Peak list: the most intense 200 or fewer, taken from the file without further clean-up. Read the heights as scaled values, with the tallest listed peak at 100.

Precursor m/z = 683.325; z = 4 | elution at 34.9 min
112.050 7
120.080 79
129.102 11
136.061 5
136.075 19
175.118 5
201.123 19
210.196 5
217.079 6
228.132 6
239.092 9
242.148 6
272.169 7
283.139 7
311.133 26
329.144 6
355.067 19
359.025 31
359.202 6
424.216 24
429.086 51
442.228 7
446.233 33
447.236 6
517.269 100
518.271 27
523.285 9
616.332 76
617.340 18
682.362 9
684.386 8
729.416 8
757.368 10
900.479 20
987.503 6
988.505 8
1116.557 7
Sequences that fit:
1) EAGAIVTDFAGGTDYM[Oxidation]QSGNIVASSPR (0.90)
Modifications: oxidation on M16 | Monoisotopic mass: 2729.2603 Da | Matched intensity: 75% | Bonds covered: 12 of 26 | Taxon: Vibrio cholerae
Matched peaks: y(5) at 517.269 | F immonium at 120.080 | y(6) at 616.332 | y(4) at 446.233 | y(5) M+1 at 518.271 | b(4)-18 at 311.133 | b(5)-18 at 424.216 | y(9) at 900.479 | Y immonium at 136.075 | internal VT at 201.123 | y(6) M+1 at 617.340 | b(8) at 757.368 | b(6)-18 at 523.285 | y(7) at 729.416 | b(5) at 442.228 | y(2) at 272.169 | internal TD at 217.079 | y(4) M+1 at 447.236 | y(10) at 987.503 | y(3) at 359.202 | b(4) at 329.144 | internal NI at 228.132 | internal GAI at 242.148 | y(1) at 175.118

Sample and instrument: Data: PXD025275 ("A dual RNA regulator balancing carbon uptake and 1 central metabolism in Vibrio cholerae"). Sample species: Vibrio cholerae O1 biovar El Tor str. N16961. Sample conditions: material: cell lysate immunoprecipitate; genotype: wild type with SPA-tagged vcdP over-expression plasmid; treatment: anti-FLAG pull-down; medium: LB; time: mid-log phase. Proteins were digested with trypsin. For these measurements the instrument was Q Exactive Plus and fragmentation was done by HCD.